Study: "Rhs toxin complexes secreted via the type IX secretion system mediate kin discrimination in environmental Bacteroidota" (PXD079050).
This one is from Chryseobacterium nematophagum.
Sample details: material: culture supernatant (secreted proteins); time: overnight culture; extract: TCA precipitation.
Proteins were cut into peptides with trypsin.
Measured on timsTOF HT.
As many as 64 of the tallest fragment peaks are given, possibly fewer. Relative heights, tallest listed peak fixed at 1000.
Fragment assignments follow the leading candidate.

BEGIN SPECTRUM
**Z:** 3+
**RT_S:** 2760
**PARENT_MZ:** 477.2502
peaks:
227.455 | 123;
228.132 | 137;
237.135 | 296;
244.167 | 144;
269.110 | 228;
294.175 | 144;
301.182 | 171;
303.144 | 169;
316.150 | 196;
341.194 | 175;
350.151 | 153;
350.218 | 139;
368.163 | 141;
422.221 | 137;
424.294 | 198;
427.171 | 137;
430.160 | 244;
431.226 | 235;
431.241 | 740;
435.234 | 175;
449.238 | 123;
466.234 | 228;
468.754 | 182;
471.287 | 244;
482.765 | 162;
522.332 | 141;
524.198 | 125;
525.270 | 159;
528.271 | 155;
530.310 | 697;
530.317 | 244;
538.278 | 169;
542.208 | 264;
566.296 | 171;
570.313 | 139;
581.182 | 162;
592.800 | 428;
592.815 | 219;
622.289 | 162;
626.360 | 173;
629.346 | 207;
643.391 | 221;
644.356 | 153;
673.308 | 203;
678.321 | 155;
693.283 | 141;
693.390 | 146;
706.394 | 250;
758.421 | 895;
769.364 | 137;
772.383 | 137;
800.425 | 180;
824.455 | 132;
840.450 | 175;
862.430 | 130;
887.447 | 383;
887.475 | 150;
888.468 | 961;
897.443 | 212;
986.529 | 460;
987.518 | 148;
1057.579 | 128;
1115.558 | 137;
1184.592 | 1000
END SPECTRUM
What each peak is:
b2	228.132
internal-ESV	316.150
internal-LVH	350.218
y3	431.241
y7-H2O++	435.234
b5-H2O	525.270
y9-H2O++	528.271
y4	530.310
y10-H2O++	592.800
y5-NH3	626.360
y5	643.391
y6	758.421
y7	887.475
y8	986.529
y10-H2O	1184.592
Sequence: NIESVEDLVHFK
Confidence in the match: firm
Modified residues: none; Elemental formula: C64H100N16O21; Precursor mass error: +2.7 ppm; Share of listed intensity explained: 38%; Backbone bonds with an ion: 7 of 11; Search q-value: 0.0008